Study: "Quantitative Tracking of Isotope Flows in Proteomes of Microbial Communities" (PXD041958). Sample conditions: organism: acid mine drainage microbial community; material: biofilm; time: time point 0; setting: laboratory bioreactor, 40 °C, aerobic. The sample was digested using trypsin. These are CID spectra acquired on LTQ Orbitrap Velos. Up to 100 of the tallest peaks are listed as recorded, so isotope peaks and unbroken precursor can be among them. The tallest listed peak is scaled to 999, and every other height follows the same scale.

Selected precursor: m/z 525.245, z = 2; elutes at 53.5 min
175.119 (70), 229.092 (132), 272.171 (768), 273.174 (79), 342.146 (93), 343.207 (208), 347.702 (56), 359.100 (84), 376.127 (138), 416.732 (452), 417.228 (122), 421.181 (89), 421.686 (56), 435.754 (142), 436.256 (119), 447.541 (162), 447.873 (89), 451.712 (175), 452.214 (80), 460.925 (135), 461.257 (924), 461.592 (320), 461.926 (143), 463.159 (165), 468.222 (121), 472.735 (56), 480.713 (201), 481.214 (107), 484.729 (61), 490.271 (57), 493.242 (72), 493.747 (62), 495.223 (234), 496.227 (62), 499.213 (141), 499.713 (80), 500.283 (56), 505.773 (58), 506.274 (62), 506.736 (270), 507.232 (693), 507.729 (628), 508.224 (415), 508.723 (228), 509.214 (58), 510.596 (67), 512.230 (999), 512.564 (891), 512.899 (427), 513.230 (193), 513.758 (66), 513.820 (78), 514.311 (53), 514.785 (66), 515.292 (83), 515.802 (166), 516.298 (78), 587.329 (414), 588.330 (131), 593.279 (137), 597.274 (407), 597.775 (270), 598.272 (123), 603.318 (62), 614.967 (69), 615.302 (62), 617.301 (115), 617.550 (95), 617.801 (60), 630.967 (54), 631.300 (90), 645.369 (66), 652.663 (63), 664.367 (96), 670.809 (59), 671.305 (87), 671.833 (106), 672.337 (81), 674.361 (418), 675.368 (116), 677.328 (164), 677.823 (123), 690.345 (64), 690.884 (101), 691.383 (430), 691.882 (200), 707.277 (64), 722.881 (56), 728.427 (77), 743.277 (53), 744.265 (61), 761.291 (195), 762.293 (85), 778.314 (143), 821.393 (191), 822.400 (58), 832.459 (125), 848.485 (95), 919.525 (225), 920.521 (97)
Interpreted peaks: 175.119 = y1 +R | 272.171 = y2 +P | 343.207 = y3 +A | 490.271 = y4 +F | 587.329 = y5 +P | 674.361 = y6 +S | 821.393 = y7 +M[Oxidation] | 468.222 = y8^2+ +N | 229.092 = b2 +NN | 376.127 = b3 +M[Oxidation] | 463.159 = b4 +S | 707.277 = b6 +PF | 778.314 = b7 +A | 359.100 = b3-NH3 | 761.291 = b7-NH3 | 493.242 = parent-CH4SO^2+ | 273.174 = y2 13C | 493.747 = parent-CH4SO^2+ 13C | 588.330 = y5 13C | 675.368 = y6 13C | 762.293 = b7-NH3 13C | 822.400 = y7 13C
Candidates, best first: {"NNM[Oxidation]SPFAPR": "very strong"}
PTMs: oxidation on M3
Monoisotopic mass: 1048.4760 Da
Share of listed intensity explained: 22%
Cleavages seen: 8 of 8
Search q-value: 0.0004
Measured neutral mass: 1048.475 Da
Residues whose order the peaks leave open: none